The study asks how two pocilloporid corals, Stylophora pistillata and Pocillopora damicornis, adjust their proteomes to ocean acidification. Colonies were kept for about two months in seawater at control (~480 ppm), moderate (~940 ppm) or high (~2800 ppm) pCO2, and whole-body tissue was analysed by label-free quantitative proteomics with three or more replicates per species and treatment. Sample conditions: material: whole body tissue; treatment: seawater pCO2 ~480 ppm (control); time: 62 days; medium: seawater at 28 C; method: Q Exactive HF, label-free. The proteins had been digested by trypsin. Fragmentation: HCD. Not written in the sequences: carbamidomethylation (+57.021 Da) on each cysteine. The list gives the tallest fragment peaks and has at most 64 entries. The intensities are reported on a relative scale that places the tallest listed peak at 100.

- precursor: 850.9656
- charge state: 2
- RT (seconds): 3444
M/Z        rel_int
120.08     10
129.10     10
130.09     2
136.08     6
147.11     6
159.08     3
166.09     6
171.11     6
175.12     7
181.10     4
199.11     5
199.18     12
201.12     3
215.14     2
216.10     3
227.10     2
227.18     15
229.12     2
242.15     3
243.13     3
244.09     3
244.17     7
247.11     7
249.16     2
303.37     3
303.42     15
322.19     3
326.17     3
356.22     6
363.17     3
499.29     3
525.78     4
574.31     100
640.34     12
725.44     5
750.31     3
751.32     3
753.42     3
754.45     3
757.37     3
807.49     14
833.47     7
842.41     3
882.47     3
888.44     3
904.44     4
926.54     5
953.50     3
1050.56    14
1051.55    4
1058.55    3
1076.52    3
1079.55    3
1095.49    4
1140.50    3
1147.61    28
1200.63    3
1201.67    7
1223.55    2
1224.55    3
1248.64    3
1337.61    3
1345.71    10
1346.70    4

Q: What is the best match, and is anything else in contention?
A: {"LLEPTPPAELPNANPK": "secure"}

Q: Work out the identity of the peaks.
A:
129.10 → y1-H2O+
130.09 → y1-NH3+
147.11 → y1+
171.11 → internal-PT-CO
181.10 → internal-PT-H2O
199.11 → internal-PT
199.18 → a2+
215.14 → internal-LE-CO
227.10 → internal-EP
227.18 → b2+
243.13 → internal-LE
244.17 → y2+
356.22 → b3+
525.78 → y10++
574.31 → y11++
640.34 → y6+
753.42 → y7+
882.47 → y8+
953.50 → y9+
1050.56 → y10+
1147.61 → y11+
1345.71 → y13+

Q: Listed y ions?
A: y1, y2, y6, y7, y8, y9, y10, y11 and y13.

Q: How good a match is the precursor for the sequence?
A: Compared with the calculated m/z (850.9645), the error amounts to +1.3 ppm.

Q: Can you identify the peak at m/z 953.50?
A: m/z 953.50 represents y9+, namely the last 9 residues (AELPNANPK), charge 1+.